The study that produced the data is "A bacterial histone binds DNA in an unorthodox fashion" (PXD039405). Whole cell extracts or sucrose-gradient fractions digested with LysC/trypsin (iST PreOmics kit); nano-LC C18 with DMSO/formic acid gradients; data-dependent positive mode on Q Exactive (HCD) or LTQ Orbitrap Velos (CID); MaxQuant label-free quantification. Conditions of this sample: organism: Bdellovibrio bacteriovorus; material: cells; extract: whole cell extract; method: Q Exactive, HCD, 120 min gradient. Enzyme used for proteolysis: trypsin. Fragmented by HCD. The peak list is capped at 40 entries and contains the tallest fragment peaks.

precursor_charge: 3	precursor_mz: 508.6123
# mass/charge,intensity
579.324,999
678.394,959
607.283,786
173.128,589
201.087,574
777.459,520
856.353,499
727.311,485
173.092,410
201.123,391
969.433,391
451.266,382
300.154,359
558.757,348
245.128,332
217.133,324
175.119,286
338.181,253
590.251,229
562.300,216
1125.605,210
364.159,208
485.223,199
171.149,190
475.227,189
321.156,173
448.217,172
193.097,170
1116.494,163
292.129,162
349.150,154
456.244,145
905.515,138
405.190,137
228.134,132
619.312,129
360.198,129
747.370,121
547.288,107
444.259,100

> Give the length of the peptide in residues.
13 residues long.

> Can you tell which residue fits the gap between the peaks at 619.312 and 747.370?
It works out to 128.058, which fits glutamine (Q) (residue mass 128.059).

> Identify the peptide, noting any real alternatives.
AEVVGYQVVQIYR - very strong

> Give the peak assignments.
y1 (175.119) | y2 (338.181) | y3 (451.266) | y4 (579.324) | y5 (678.394) | y6 (777.459) | y7 (905.515) | y9 (1125.605) | b2 (201.087) | b3 (300.154) | b5 (456.244) | b6 (619.312) | b7 (747.370) | y2-NH3 (321.156) | y4-NH3 (562.300) | a2 (173.092) | internal QV (228.134) | internal YQ (292.129) | internal GYQ (349.150) | internal VGYQ (448.217)

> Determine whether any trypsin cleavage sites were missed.
Missed cleavages: none.

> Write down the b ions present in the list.
b2, b3, b5, b6 and b7.

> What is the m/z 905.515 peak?
m/z 905.515 is y7: the last 7 residues (QVVQIYR), charge 1+.